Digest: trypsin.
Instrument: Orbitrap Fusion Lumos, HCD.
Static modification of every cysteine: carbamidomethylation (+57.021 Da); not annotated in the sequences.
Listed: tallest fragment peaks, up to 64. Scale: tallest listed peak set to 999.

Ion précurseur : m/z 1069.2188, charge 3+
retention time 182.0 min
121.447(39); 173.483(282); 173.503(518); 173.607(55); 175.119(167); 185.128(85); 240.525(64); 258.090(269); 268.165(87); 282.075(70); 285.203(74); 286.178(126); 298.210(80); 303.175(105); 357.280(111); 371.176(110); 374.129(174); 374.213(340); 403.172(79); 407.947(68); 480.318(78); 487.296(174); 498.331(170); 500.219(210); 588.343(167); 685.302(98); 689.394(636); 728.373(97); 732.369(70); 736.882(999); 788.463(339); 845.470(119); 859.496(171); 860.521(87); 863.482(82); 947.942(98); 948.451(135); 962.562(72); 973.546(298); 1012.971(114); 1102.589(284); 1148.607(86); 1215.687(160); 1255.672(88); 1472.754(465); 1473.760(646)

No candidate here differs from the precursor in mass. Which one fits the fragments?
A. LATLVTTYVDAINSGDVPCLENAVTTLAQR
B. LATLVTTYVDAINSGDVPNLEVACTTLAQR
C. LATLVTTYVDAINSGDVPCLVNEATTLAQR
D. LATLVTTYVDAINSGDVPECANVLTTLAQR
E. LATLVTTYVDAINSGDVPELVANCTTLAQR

A.

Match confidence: 99%
Fragment annotation: y1 = 175.119, y2 = 303.175, y3 = 374.213, y4 = 487.296, y5 = 588.343, y6 = 689.394, y7 = 788.463, y8 = 859.496, y9 = 973.546, y10 = 1102.589, y11 = 1215.687, y13 = 1472.754, y13(2+) = 736.882, b2 = 185.128, b3 = 286.178, b5 = 498.331, b8 = 863.482, b9 = 962.562, b11 = 1148.607, y13-17(2+) = 728.373, b3-18 = 268.165, b5-18 = 480.318, b8-18 = 845.470, int PC = 258.090, int PCL = 371.176, int NSGD = 374.129, int PCLE = 500.219, int PCLENA = 685.302, y13 M+1 = 1473.760